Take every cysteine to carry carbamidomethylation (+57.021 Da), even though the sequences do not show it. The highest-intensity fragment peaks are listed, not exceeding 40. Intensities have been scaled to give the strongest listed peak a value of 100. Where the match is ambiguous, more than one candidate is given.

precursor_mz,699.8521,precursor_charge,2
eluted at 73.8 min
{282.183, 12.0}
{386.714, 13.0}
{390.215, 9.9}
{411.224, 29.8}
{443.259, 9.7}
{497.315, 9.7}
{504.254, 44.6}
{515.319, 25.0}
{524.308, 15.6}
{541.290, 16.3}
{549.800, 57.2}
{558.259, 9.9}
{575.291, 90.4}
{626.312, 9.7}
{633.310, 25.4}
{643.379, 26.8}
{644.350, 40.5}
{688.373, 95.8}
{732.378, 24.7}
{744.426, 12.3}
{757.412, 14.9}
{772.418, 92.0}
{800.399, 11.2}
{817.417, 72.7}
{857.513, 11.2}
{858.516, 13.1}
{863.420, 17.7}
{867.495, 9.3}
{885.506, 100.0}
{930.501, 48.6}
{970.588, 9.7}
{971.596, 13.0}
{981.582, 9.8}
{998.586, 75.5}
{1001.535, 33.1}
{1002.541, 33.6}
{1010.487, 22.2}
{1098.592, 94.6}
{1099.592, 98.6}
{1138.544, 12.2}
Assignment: FIQFMVLDEEK
Reliability: high
Not ruled out: none found
Elemental formula: C65H99N13O19S; Observed mass: 1397.690 Da
Identified fragments: 633.310 y5, 732.378 y6, 863.420 y7, 1010.487 y8, 1138.544 y9
Another precursor seems to contribute: KLSSVQELIPALELANSQR (3+), giving 504.254 y4, 515.319 b5, 575.291 y5, 643.379 b6, 688.373 y6, 772.418 b7, 817.417 y7, 885.506 b8, 930.501 y8, 998.586 b9, 1001.535 y9, 1098.592 y10

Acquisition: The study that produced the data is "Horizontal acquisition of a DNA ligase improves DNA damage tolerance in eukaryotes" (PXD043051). The biological material was derived from Adineta vaga. Experimental condition: material: whole animal soluble protein extract. The enzyme used for digestion was trypsin. The experiment used timsTOF Pro as its mass spectrometer.